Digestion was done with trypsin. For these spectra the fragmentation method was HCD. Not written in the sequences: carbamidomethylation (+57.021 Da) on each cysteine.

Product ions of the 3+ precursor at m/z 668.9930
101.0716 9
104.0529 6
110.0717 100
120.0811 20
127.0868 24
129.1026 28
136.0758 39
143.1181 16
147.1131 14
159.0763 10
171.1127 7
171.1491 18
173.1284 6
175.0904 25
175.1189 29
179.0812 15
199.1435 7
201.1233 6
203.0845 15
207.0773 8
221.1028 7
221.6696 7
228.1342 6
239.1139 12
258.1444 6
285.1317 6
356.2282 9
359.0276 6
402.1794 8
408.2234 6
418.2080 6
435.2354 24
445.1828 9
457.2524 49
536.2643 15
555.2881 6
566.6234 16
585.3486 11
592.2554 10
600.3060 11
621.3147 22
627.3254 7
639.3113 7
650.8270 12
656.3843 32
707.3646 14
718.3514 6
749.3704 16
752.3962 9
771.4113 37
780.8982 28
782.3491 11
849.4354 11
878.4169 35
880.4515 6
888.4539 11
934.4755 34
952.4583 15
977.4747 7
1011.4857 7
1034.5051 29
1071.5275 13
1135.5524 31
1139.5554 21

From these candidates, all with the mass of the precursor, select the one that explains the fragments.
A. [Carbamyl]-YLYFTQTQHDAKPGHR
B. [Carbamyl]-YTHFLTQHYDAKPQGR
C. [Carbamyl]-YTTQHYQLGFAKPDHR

B, [Carbamyl]-YTHFLTQHYDAKPQGR. Matched b and y ions: 2 for A, 16 for B and 3 for C.

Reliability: 99%
Peak labels: imm Q = 101.0716 | imm H = 110.0717 | imm F = 120.0811 | imm Y = 136.0758 | y1 = 175.1189 | a1 = 179.0812 | b1 = 207.0773 | int. TH-18 = 221.1028 | int. TH = 239.1139 | b3 = 445.1828 | y4 = 457.2524 | b8^2 = 536.2643 | y14^3 = 566.6234 | y5 = 585.3486 | b4 = 592.2554 | y10^2 = 600.3060 | y11^2 = 650.8270 | y6 = 656.3843 | y12^2 = 707.3646 | y7 = 771.4113 | y13^2 = 780.8982 | y14^2 = 849.4354 | b14-18^2 = 878.4169 | y8 = 934.4755 | y9 = 1071.5275